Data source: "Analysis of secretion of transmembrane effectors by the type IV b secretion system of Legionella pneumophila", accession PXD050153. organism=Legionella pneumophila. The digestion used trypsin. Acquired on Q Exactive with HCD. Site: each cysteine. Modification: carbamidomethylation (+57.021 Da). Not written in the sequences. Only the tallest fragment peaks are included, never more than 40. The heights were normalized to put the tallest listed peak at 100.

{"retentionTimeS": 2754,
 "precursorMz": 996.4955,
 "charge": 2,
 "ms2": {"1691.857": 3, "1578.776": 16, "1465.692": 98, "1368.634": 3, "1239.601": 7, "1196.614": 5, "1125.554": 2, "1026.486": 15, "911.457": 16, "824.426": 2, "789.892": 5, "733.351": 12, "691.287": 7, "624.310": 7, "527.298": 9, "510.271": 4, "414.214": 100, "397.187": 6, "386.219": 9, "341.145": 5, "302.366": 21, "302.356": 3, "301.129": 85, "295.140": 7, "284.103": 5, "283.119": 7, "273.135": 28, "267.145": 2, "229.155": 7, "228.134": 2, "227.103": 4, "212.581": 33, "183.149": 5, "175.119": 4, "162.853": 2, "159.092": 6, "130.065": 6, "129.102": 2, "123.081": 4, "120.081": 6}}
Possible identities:
- NWILPENVDSSLSSQFR [0.99]
PTMs: none
Formula: C88H134N24O29
Theoretical neutral mass: 1990.9749 Da
Precursor error: +0.8 ppm
Explained intensity: 81%
Cleavages seen: 11 of 16
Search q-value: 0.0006
Precursor neutral mass: 1990.976 Da
Ions assigned: 175.119 [y1], 624.310 [y5], 824.426 [y7], 911.457 [y8], 1026.486 [y9], 1125.554 [y10], 1239.601 [y11], 1368.634 [y12], 1465.692 [y13], 733.351 [y13²⁺], 1578.776 [y14], 789.892 [y14²⁺], 1691.857 [y15], 301.129 [b2], 414.214 [b3], 527.298 [b4], 283.119 [b2-H2O], 284.103 [b2-NH3], 397.187 [b3-NH3], 510.271 [b4-NH3], 273.135 [a2], 386.219 [a3], 227.103 [internal PE], 341.145 [internal PEN], 120.081 [imm(F)], 159.092 [imm(W)]